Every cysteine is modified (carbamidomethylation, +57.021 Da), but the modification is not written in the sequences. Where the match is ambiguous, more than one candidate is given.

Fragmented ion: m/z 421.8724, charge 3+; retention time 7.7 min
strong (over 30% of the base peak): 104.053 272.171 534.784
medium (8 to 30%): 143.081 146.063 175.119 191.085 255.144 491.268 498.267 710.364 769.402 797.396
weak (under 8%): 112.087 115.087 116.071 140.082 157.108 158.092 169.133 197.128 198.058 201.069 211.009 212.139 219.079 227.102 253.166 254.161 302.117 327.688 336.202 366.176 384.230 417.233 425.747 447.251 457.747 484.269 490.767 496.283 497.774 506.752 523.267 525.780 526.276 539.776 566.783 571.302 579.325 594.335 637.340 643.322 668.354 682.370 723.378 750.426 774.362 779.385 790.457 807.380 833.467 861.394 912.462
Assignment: MSMM(ox)IRPEPR [very likely, 95%]
Modifications: oxidation on M4; Elemental formula: C51H90N16O15S3; Calculated monoisotopic mass: 1262.5934 Da; Explained intensity: 65%; Bond coverage: 8 of 9; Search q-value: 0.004; Protein match: Kinesin-like protein KIF3B (Kif3b, Q61771); Protein positions: 645-654; Taxon: Mus musculus; Measured neutral mass: 1262.595 Da; Residues the ladder does not order: P7-E8
Peak annotations: 104.053 [M immonium], 112.087 [R-NH3 immonium], 157.108 [y1-H2O], 158.092 [y1-NH3], 175.119 [y1], 191.085 [a2], 201.069 [b2-H2O], 219.079 [b2], 227.102 [internal PE], 254.161 [y2-H2O], 255.144 [y2-NH3], 272.171 [y2], 327.688 [y5++], 384.230 [y6++], 425.747 [y7-CH4SO++], 457.747 [y7++], 491.268 [y8-CH4SO++], 498.267 [y4], 523.267 [y8++], 534.784 [y9-CH4SO++], 566.783 [y9++], 637.340 [y5-NH3], 750.426 [y6-NH3]

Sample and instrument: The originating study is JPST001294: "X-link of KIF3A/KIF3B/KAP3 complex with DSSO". The sample is from Mus musculus. The sample: material: purified KIF3A/KIF3B/KAP3 protein complex; treatment: cross-linked with DSSO. Digestion protease: trypsin. Fragmentation was carried out by HCD, with Q Exactive as the instrument.